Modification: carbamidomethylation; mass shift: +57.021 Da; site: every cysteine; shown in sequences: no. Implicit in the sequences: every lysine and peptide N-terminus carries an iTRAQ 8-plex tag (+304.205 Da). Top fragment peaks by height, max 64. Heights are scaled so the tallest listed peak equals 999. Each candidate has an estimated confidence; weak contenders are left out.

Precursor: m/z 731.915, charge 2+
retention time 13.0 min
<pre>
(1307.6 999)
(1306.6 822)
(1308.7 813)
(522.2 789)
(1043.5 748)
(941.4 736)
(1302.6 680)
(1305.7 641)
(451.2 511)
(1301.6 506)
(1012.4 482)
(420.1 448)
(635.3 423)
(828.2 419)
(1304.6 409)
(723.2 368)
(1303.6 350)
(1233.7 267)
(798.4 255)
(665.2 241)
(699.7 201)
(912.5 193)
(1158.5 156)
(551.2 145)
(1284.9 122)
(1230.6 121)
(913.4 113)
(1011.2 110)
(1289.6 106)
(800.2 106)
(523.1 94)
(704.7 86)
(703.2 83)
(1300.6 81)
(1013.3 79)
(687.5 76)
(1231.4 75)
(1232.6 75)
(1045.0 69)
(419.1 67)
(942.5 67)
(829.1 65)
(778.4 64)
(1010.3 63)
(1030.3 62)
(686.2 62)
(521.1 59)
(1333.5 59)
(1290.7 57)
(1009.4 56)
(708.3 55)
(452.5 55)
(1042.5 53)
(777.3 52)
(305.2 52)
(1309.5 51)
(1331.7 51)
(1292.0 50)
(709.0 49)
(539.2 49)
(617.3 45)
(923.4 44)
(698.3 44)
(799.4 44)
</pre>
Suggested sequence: DMNYIAK
P(correct): 99%
Calculated monoisotopic mass: 1461.8111 Da
Explained intensity: 43%
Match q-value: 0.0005
Peak identities:
| m/z | ion |
|---|---|
| 420.1 | b1 |
| 451.2 | y1 |
| 522.2 | y2 |
| 551.2 | b2 |
| 617.3 | y3-H2O |
| 635.3 | y3 |
| 665.2 | b3 |
| 723.2 | parent-H2O(2+) |
| 798.4 | y4 |
| 799.4 | y4 13C |
| 828.2 | b4 |
| 829.1 | b4 13C |
| 912.5 | y5 |
| 913.4 | y5 13C |
| 923.4 | b5-H2O |
| 941.4 | b5 |
| 942.5 | b5 13C |
| 1012.4 | b6 |
| 1013.3 | b6 13C |
| 1043.5 | y6 |

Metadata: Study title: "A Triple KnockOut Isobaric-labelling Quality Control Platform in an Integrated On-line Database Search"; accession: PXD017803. The sample was sourced from Saccharomyces cerevisiae. Digest: trypsin. Ions fragmented via CID. The fragment scans are low resolution (about ±0.5 m/z).